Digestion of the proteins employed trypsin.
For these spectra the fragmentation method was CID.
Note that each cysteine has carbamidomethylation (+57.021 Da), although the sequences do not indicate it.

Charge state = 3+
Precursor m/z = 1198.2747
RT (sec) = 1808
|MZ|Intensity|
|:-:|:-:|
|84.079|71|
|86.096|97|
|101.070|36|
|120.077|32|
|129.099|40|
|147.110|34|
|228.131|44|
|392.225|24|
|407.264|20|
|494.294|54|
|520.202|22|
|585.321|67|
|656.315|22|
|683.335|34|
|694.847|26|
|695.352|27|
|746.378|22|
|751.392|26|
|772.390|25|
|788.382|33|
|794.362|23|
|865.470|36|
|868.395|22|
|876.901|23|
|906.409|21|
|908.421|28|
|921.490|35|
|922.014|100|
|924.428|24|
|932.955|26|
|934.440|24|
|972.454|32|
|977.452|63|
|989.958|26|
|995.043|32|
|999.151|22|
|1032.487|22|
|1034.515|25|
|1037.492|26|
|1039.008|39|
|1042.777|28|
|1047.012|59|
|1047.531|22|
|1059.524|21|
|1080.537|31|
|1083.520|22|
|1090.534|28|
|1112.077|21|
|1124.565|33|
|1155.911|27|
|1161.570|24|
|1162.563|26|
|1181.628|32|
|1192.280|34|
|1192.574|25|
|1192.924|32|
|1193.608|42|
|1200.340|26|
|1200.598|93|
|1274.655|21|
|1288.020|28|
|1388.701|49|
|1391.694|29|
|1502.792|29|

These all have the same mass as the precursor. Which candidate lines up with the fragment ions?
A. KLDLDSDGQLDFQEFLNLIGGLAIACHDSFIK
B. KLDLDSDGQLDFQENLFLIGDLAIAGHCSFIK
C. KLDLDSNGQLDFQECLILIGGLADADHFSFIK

A
Matching b and y ions: 19 for A, 11 for B and 4 for C.

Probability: 0.99
Matched peaks: 86.096 -> Imm-L/I, 1200.598 -> b11+, 84.079 -> Imm-K-NH3, 585.321 -> b5+, 977.452 -> y8+, 494.294 -> y4+, 1388.701 -> y13+, 101.070 -> Imm-Q, 921.490 -> y17++, 147.110 -> y1+, 1192.280 -> parent-H2O+++, 995.043 -> y18++, 972.454 -> b9+, 1090.534 -> y9+, 695.352 -> y13++ M+1, 989.958 -> b17++, 1037.492 -> b18-H2O++, 932.955 -> b16++, 694.847 -> y13++, 751.392 -> y14++, 1192.574 -> parent-NH3+++, 924.428 -> b16-NH3++, 1161.570 -> y10+, 794.362 -> b14-NH3++, 520.202 -> int(DFQE), 746.378 -> y6+, 906.409 -> y7+, 1274.655 -> y11+, 407.264 -> y3+